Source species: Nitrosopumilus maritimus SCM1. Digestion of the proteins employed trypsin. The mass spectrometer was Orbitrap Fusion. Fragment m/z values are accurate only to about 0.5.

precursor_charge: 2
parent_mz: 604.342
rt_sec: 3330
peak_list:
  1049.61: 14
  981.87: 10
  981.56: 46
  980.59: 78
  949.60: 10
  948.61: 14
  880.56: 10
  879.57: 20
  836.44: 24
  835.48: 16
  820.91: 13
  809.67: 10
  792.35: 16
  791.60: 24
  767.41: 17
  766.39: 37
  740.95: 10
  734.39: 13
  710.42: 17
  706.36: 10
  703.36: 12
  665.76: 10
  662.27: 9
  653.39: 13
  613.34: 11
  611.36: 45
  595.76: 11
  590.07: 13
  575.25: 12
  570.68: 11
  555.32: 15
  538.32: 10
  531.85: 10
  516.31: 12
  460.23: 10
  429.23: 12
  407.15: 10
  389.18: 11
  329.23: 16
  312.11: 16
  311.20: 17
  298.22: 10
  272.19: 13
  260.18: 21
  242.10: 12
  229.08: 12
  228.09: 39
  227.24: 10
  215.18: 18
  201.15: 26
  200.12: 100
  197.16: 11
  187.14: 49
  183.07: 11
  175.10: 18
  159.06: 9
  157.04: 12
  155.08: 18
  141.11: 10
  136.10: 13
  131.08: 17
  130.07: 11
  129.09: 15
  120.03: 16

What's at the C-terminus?
Residue: lysine (K).

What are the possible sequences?
NITILDMFLK
Reliability: secure

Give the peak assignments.
* 260.18 = y2
* 407.15 = y3
* 538.32 = y4
* 653.39 = y5
* 766.39 = y6
* 879.57 = y7
* 980.59 = y8
* 228.09 = b2
* 329.23 = b3
* 555.32 = b5
* 948.61 = b8
* 129.09 = y1-H2O
* 311.20 = b3-H2O
* 200.12 = a2
* 120.03 = imm F
* 767.41 = y6 isotope
* 880.56 = y7 isotope
* 949.60 = b8 isotope
* 981.56 = y8 isotope

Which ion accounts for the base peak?
The peak at m/z 200.12 is a2: the first 2 residues (NI), charge 1+, minus CO.

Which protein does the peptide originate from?
Uncharacterized protein (Nmar_1572, A9A5Z0), residues 28 to 37.

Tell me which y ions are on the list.
y2, y3, y4, y5, y6, y7 and y8.

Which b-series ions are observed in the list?
b2, b3, b5 and b8.